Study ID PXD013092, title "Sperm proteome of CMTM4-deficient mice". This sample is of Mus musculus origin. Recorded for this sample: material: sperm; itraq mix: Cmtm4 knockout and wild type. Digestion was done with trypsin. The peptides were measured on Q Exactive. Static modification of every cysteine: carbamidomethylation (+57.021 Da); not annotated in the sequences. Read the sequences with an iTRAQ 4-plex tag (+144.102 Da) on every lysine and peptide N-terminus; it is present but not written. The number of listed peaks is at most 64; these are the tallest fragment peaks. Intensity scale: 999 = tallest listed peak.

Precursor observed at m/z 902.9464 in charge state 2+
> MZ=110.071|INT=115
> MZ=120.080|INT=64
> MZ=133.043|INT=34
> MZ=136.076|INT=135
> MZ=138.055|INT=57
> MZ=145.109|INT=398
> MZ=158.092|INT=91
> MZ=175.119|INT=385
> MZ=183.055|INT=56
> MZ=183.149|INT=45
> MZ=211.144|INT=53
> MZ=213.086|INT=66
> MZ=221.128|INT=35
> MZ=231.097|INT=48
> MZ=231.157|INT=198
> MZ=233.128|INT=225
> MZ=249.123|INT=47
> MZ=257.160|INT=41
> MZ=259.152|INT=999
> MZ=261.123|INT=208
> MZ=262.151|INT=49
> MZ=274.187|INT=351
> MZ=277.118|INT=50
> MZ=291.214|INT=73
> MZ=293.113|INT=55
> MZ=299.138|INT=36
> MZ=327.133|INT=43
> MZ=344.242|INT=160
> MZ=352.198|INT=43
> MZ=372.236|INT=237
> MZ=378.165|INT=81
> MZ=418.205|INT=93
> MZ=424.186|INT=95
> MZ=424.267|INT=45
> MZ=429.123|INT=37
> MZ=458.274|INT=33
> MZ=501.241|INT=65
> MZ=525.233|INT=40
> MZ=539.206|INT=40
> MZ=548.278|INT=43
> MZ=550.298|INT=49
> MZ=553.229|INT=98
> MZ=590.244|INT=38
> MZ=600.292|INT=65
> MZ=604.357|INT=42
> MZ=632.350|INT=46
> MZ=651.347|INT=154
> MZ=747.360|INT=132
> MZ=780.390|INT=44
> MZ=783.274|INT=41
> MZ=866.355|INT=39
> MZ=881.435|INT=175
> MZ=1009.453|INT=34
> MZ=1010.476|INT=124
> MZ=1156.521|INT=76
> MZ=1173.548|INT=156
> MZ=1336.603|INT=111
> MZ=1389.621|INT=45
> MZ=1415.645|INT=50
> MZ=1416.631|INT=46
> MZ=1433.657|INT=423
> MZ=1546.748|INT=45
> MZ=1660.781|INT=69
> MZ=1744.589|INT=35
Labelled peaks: b1 (259.152); y11 (1433.657); cleaved tag (145.109); y1 (175.119); y2 (274.187); b2 (372.236); PY-CO internal (233.128); PY internal (261.123); a1 (231.157); y7 (881.435); a2 (344.242); y9 (1173.548); y5 (651.347); immonium Y (136.076); y8 (1010.476); y10 (1336.603); PYYE internal (553.229); PYY internal (424.186); y1-NH3 (158.092); ETF internal (378.165); y9-NH3 (1156.521); ET-H2O internal (213.086); immonium F (120.080); YE internal (293.113); LP internal (211.144); FE internal (277.118); y11-H2O (1415.645); y4 (550.298); ET internal (231.097); TF internal (249.123); y11-NH3 (1416.631); b4 (632.350); LP-CO internal (183.149); y12 (1546.748); y6 (780.390); YY internal (327.133); a4 (604.357); y2-NH3 (257.160); YY-CO internal (299.138); TF-CO internal (221.128)
Likeliest peptide: NLPYYETETFEVR
Match probability: 0.99
Monoisotopic mass: 1803.8801 Da | Bonds covered: 11 of 12 | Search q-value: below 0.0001 | Observed mass: 1803.878 Da | Order not shown by the fragments: F10-E11